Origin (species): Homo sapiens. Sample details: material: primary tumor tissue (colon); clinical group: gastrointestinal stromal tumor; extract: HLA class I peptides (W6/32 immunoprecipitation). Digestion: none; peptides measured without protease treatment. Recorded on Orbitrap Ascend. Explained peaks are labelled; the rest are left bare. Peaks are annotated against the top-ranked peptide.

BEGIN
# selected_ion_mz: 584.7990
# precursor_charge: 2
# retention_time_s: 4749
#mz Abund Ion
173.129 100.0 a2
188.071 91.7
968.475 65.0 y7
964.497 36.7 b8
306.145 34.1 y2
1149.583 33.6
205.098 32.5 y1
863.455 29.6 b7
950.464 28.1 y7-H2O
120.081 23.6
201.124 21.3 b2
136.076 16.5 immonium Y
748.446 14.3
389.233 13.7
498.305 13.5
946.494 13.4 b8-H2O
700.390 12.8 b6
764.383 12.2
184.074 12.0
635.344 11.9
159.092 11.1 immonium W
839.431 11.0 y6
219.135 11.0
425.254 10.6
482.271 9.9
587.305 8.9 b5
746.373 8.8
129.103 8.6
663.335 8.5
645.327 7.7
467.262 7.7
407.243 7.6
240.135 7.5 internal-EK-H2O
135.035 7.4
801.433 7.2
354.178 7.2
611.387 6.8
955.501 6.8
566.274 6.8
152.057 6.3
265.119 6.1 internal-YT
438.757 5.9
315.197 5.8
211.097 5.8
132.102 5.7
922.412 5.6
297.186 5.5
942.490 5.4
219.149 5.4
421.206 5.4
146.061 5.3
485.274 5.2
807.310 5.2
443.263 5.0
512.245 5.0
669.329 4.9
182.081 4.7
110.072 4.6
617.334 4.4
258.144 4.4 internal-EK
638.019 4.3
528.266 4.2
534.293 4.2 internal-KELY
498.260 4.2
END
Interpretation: TVEKELYTW (99%)
Modified residues: none
Monoisotopic mass: 1167.5812 Da
Matched intensity: 49%
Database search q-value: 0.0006
Source protein: Serine/threonine-protein kinase Nek9 (NEK9, Q8TD19)
Protein's organism: Homo sapiens
Precursor neutral mass: 1167.583 Da
Order not shown by the fragments: T1-V2, K4-E5